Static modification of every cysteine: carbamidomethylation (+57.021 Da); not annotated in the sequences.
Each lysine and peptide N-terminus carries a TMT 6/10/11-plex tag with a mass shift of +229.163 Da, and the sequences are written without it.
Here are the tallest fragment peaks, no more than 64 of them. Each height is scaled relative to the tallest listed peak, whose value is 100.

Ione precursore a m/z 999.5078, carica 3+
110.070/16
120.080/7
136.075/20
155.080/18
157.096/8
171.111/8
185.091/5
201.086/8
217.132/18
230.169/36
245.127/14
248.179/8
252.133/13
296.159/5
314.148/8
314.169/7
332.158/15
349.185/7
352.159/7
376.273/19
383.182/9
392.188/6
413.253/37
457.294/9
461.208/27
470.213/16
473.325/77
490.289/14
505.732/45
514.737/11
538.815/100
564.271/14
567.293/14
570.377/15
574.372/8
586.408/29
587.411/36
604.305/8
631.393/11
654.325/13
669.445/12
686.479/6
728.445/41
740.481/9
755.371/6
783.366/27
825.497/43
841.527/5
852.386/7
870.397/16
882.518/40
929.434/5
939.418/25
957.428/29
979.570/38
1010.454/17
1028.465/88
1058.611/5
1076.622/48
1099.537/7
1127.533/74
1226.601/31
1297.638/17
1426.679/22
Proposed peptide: SSYSESSAVVAEYPFSPPGPPGTPK, near certain, 99%
Calculated mass: 2995.5221 Da | Matched intensity: 78% | Bonds covered: 19 of 24 | Order not fixed by the main ion series: S1-Y3, Y13-S16
Assigned peaks: 538.815 -> y(9)++; 1028.465 -> b(8); 473.325 -> y(2); 1127.533 -> b(9); 1076.622 -> y(9); 825.497 -> y(6); 728.445 -> y(5); 882.518 -> y(7); 979.570 -> y(8); 413.253 -> y(6)++; 230.169 -> whole tag; 1226.601 -> b(10); 957.428 -> b(7); 783.366 -> b(5); 939.418 -> b(7)-H2O; 1426.679 -> b(12); 136.075 -> imm. Y; 376.273 -> y(1); 155.080 -> internal-PG; 217.132 -> internal-PF-CO; 1297.638 -> b(11); 1010.454 -> b(8)-H2O; 870.397 -> b(6); 332.158 -> internal-PFS; 245.127 -> internal-PF; 567.293 -> b(3); 490.289 -> y(8)++; 654.325 -> b(4); 252.133 -> internal-PPG; 631.393 -> y(4); 201.086 -> internal-AE; 574.372 -> y(3); 171.111 -> internal-AV; 314.148 -> internal-PFS-H2O; 157.096 -> internal-SP-CO; 120.080 -> imm. F; 852.386 -> b(6)-H2O; 1099.537 -> a(9); 349.185 -> internal-PPGP; 755.371 -> a(5); 1058.611 -> y(9)-H2O; 929.434 -> a(7); 185.091 -> internal-SP

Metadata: enzyme=trypsin. Fragmentation was carried out by HCD.